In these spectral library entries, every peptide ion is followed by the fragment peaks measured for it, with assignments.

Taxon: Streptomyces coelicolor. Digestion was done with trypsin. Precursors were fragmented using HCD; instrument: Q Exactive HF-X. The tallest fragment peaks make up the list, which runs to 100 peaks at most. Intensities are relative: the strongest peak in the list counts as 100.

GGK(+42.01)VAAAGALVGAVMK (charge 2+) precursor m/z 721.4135
101.071;3
102.055;3
104.053;2 = M immonium
110.072;12
115.050;3 = b(2)+
120.081;10
126.091;63 = K(ac)-NH3 immonium
127.086;7
129.102;14 = y(1)-H2O+
130.086;3 = y(1)-NH3+
132.077;8
136.076;13
141.102;4
143.118;8 = K(ac) immonium
147.113;6 = y(1)+
155.081;2
155.118;6
157.097;4
157.134;3
159.091;5
169.097;4
171.113;4
175.119;11
183.113;9
185.129;4
185.165;7
200.139;36
201.122;2
203.066;3
203.113;4
211.107;4
226.118;4
228.134;27 = VGA internal
238.119;2
242.150;4 = VAA internal
242.185;5
256.129;3
267.142;2 = b(3)-H2O+
268.130;2 = b(3)-NH3+
270.182;4 = LVG internal
274.187;4
278.153;7 = y(2)+
285.155;100 = b(3)+
299.171;3
311.171;7
313.187;2 = VAAA internal
327.203;3 = GK(+42.01)V internal
332.108;3
341.218;4 = K(+42.01)VA internal
356.189;11
356.238;5
377.223;5 = y(3)+
382.208;3
384.223;12 = b(4)+
403.144;3
410.240;6
412.258;4 = K(+42.01)VAA internal
427.229;5
427.276;2
448.258;5 = y(4)+
455.260;12 = b(5)+
460.266;4 = b(11)-H2O++
469.279;5 = b(11)++
481.276;3
483.291;2
498.256;3
505.279;17 = y(5)+
513.316;7
526.297;6 = b(6)+
540.309;4
554.328;3
568.343;2
597.330;11 = b(7)+
604.349;8 = y(6)+
611.358;5
639.382;2
682.398;4
685.360;4
696.395;4
698.394;2
710.420;3
717.434;5 = y(7)+
781.471;4
788.478;4
845.491;19 = y(9)+
859.456;5
860.459;7
868.431;3
916.528;17 = y(10)+
946.473;4
956.530;2
987.564;16 = y(11)+
1045.541;3
1046.537;7
1058.602;23 = y(12)+
1116.578;2
1117.582;6
1157.674;7 = y(13)+
1203.609;4
1204.607;11
Match confidence: 99%